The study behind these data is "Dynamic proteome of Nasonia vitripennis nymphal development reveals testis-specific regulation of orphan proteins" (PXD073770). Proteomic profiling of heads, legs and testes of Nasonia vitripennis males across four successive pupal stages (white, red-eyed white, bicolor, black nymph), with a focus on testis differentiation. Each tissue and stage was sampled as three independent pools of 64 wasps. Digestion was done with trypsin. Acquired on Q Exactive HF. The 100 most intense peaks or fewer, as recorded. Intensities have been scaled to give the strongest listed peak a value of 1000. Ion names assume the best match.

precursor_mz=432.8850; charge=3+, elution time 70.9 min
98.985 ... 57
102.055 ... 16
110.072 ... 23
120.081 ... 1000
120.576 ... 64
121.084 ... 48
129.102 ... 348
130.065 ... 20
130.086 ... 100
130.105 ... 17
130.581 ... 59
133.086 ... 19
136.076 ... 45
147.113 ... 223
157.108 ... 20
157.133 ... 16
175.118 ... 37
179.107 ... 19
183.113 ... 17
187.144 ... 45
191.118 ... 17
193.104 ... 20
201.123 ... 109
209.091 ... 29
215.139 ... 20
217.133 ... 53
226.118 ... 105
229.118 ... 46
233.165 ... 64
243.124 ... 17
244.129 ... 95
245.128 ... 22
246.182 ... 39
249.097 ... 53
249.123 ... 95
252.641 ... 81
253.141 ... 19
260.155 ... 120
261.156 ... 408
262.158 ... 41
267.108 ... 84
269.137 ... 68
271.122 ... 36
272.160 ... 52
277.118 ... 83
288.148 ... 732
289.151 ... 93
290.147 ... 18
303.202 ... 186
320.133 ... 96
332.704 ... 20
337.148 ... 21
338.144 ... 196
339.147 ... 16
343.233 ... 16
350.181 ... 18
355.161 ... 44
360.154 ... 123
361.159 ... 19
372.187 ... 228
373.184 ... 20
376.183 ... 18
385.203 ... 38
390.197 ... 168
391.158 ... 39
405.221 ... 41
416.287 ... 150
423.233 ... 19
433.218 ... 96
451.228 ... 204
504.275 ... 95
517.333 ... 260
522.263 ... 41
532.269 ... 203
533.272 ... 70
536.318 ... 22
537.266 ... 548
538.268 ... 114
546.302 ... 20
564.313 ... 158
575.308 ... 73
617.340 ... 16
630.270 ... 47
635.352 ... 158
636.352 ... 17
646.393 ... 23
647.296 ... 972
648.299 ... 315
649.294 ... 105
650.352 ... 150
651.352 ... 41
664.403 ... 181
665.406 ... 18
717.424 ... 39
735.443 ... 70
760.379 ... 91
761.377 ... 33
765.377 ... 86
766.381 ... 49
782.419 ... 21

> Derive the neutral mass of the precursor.
In daltons, 1295.633, from (m/z − 1.00728) × 3.

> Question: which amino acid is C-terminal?
Lysine, symbol K.

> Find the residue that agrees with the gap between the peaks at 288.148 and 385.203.
The two peaks differ by 97.055; this matches proline (P), residue mass 97.053.

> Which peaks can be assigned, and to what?
147.113	y(1)
261.156	y(2)
390.197	y(3)
537.266	y(4)
269.137	y(4)(2+)
650.352	y(5)
765.377	y(6)
288.148	b(2)
385.203	b(3)
193.104	b(3)(2+)
532.269	b(4)
647.296	b(5)
760.379	b(6)
129.102	y(1)-H2O
130.086	y(1)-NH3
244.129	y(2)-NH3
372.187	y(3)-H2O
271.122	b(2)-NH3
630.270	b(5)-NH3
260.155	a(2)
504.275	a(4)
201.123	internal DL-CO
217.133	internal PF-CO
229.118	internal DL
245.128	internal PF
249.123	internal FE-CO
277.118	internal FE
360.154	internal PFD
376.183	internal FDL
391.158	internal FEN
102.055	imm. E
120.081	imm. F
121.084	imm. F isotope
130.105	y(1)-H2O isotope
262.158	y(2) isotope
289.151	b(2) isotope
361.159	internal PFD isotope
533.272	b(4) isotope
538.268	y(4) isotope
648.299	b(5) isotope
651.352	y(5) isotope
761.377	b(6) isotope
766.381	y(6) isotope

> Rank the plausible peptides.
- RMPFDLFENK, almost certain
Probable second peptide in the scan: EHALLAFTLGVK/3 at m/z 433.59, with y(2) 246.182, b(2) 267.108, y(3) 303.202, b(3) 338.144, y(4) 416.287, b(4) 451.228, y(5) 517.333, b(5) 564.313, b(6) 635.352, y(6) 664.403, y(7) 735.443, b(7) 782.419